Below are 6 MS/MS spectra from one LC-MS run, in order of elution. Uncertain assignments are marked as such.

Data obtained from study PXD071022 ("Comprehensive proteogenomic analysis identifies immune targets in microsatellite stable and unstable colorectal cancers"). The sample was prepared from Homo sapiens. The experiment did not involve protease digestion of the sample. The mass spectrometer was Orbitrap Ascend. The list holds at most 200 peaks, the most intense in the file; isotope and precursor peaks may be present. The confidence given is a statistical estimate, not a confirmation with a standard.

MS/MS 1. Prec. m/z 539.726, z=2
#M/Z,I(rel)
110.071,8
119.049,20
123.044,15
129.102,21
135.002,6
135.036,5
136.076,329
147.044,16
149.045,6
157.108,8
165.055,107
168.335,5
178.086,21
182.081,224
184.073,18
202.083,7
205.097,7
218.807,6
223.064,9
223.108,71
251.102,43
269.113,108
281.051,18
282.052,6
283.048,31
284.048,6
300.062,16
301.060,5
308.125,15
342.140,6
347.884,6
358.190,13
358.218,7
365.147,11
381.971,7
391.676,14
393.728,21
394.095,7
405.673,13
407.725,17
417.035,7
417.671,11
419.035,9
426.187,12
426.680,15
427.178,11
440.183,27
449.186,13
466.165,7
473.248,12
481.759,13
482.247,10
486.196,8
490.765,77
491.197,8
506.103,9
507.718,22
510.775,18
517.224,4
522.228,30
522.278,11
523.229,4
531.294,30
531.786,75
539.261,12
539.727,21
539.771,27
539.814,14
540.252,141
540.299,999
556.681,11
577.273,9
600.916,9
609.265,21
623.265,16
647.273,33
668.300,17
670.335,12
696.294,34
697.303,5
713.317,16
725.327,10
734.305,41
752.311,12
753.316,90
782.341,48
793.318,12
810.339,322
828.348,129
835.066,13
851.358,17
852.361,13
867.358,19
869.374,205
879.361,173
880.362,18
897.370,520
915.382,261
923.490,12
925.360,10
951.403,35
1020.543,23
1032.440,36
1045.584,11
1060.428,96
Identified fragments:
182.08: y1
269.11: y2
713.32: y7
828.35: y8
915.38: y9
251.10: b2
522.23: b4
609.27: b5
696.29: b6
753.32: b7
810.34: b8
405.67: b8++
897.37: b9
449.19: b9++
308.13: y3-H2O
365.15: y4-H2O
793.32: b8-NH3
879.36: b9-H2O
440.18: b9-H2O++
223.11: a2
668.30: a6
782.34: a8
869.37: a9
539.73: precursor++
184.07: internal-SGG-H2O
202.08: internal-SGG
136.08: Imm-Y
523.23: b4 iso1
697.30: b6 iso1
880.36: b9-H2O iso1
Sequence: YSDRSSGGSY (firm, 99%)
Molecular formula: C44H63N13O19
Cleavages seen: 9 of 9
From protein: Cold-inducible RNA-binding protein (CIRBP, Q14011)
Species: Homo sapiens
Observed mass: 1077.437 Da

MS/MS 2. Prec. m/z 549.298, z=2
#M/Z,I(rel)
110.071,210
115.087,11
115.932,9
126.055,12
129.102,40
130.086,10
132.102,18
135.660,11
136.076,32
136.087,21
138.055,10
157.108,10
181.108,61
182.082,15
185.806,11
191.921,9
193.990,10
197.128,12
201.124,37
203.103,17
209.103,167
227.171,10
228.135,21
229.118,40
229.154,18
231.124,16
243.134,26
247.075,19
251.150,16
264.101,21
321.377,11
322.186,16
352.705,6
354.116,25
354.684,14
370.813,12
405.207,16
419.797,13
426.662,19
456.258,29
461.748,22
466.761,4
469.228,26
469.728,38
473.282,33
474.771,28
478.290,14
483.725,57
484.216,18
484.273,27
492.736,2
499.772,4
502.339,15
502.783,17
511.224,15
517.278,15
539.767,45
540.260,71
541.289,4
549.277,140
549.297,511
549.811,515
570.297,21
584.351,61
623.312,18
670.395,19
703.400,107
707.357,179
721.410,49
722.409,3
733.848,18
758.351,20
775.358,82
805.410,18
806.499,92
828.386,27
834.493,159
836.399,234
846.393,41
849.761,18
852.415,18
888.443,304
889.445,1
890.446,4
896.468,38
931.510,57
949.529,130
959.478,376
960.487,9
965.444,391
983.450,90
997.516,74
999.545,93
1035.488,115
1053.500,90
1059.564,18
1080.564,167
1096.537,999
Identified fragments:
264.10: y2
456.26: b4
584.35: b5
721.41: b6
834.49: b7
474.77: b8++
247.08: y2-NH3
703.40: b6-H2O
931.51: b8-NH3
806.50: a7
549.30: precursor++
110.07: Imm-H
722.41: b6 iso1
Sequence: REIGKHINM (good, 90%)
Molecular formula: C46H80N16O13S
Cleavages seen: 5 of 8
From protein: U5 small nuclear ribonucleoprotein 200 kDa helicase (SNRNP200, O75643)
Species: Homo sapiens
Observed mass: 1096.581 Da

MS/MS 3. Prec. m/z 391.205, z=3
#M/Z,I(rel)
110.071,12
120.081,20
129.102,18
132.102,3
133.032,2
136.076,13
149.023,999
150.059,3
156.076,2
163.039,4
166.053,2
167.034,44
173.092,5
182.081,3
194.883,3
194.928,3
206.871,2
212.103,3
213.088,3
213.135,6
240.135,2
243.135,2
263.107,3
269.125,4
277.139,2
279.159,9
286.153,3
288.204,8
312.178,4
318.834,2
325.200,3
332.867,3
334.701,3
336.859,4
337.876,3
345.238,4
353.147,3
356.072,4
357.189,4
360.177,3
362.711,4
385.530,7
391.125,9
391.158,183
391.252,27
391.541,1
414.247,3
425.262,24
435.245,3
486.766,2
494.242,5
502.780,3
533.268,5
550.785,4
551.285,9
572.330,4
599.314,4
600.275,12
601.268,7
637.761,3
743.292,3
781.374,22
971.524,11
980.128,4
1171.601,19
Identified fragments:
132.10: y1
288.20: y2
425.26: y3
213.14: y3++
572.33: y4
971.52: y7
550.79: y8++
357.19: b3
600.28: b5
173.09: a2
385.53: precursor-NH3+++
1171.60: precursor
110.07: Imm-H
120.08: Imm-F
Sequence: AERENFHRL (good, 90%)
Molecular formula: C50H78N18O15
Cleavages seen: 7 of 8
From protein: Protein unc-45 homolog A (UNC45A, Q9H3U1)
Species: Homo sapiens
Observed mass: 1170.593 Da

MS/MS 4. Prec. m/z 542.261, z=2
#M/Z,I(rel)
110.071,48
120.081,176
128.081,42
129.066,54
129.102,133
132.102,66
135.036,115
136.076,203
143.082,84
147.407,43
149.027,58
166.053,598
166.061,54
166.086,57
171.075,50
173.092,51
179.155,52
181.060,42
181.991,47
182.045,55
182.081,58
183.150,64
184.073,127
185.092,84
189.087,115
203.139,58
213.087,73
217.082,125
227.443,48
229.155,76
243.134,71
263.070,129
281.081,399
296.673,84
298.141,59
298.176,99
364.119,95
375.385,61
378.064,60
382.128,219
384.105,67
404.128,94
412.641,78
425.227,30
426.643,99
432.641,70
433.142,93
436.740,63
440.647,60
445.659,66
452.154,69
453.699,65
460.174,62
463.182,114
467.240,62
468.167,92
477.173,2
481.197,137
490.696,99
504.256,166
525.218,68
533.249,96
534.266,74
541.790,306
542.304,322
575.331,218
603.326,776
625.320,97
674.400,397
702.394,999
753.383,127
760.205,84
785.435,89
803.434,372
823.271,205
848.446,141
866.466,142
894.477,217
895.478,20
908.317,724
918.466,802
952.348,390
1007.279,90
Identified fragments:
166.05: y1
281.08: y2
382.13: y3
481.20: y4
504.26: b4
603.33: b5
702.39: b6
803.43: b7
918.47: b8
217.08: y2-CH4SO
263.07: y2-H2O
364.12: y3-H2O
463.18: y4-H2O
785.44: b7-H2O
575.33: a5
674.40: a6
120.08: Imm-F
Sequence: REFAVVTDM(ox) (firm, 99%)
Molecular formula: C46H74N12O16S
Cleavages seen: 5 of 8
From protein: Ankyrin repeat domain-containing protein 10 (ANKRD10, Q9NXR5)
Species: Homo sapiens
Observed mass: 1082.507 Da

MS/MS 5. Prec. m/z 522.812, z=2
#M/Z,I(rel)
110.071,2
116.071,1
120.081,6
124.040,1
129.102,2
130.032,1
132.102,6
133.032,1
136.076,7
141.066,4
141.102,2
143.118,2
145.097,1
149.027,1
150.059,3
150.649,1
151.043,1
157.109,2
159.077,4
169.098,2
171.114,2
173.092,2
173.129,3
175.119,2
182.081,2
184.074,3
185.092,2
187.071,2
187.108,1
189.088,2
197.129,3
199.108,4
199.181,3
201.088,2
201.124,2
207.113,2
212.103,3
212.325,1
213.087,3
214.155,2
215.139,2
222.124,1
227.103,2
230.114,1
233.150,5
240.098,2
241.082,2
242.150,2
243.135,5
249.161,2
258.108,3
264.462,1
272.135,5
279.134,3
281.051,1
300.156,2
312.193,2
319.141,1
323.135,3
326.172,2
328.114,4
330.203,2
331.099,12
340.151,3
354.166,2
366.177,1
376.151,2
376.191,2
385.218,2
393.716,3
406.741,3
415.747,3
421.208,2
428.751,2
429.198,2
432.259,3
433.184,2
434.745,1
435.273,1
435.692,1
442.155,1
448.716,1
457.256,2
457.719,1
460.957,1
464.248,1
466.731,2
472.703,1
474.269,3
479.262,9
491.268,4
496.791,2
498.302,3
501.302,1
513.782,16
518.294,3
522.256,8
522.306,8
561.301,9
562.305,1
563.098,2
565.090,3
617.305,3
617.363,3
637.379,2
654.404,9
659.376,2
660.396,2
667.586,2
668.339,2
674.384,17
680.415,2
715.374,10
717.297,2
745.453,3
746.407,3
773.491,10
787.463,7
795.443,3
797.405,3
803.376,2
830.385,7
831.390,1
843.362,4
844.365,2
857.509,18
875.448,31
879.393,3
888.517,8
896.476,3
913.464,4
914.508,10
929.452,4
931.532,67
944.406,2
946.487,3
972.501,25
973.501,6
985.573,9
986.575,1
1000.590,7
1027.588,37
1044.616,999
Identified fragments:
132.10: y1
233.15: y2
660.40: y6
773.49: y7
888.52: y8
272.14: b2
385.22: b3
498.30: b4
654.40: b5
406.74: b7++
457.26: b8++
215.14: y2-H2O
637.38: b5-NH3
795.44: b7-NH3
1044.62: precursor
Sequence: RDILRASTL (tentative, 60%); something else (tentative, 40%)
Observed mass: 1043.609 Da

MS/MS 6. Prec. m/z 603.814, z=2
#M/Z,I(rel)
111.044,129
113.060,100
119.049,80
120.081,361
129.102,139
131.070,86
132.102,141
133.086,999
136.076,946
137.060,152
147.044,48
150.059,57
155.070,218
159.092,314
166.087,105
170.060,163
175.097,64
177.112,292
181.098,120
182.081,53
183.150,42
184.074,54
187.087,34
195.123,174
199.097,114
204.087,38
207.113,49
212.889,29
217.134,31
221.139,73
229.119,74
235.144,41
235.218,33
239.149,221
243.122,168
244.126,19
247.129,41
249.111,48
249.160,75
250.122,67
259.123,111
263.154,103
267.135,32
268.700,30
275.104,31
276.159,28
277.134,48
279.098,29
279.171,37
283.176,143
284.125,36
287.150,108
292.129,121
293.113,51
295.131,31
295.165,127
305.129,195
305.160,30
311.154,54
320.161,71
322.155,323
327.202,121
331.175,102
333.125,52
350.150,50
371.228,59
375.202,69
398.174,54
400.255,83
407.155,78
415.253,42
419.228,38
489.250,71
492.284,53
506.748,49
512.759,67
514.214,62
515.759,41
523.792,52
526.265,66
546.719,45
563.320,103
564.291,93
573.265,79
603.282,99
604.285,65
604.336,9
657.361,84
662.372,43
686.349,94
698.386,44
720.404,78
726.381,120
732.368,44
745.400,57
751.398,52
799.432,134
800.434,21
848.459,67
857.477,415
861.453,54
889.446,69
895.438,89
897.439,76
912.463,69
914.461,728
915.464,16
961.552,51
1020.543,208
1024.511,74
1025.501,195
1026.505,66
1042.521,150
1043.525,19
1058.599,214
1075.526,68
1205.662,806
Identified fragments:
132.10: y1
295.17: y2
657.36: y5
857.48: y7
1020.54: y8
350.15: b2
375.20: b6++
912.46: b7
1075.53: b8
331.18: b5-NH3++
732.37: b6-NH3
895.44: b7-NH3
322.16: a2
398.17: internal-AYY
400.26: internal-SLKA
492.28: internal-YSLK
526.27: internal-KAYY
136.08: Imm-Y
159.09: Imm-W
Sequence: WYSLKAYYL (firm, 99%)
Molecular formula: C62H83N11O14
Cleavages seen: 6 of 8
Observed mass: 1205.613 Da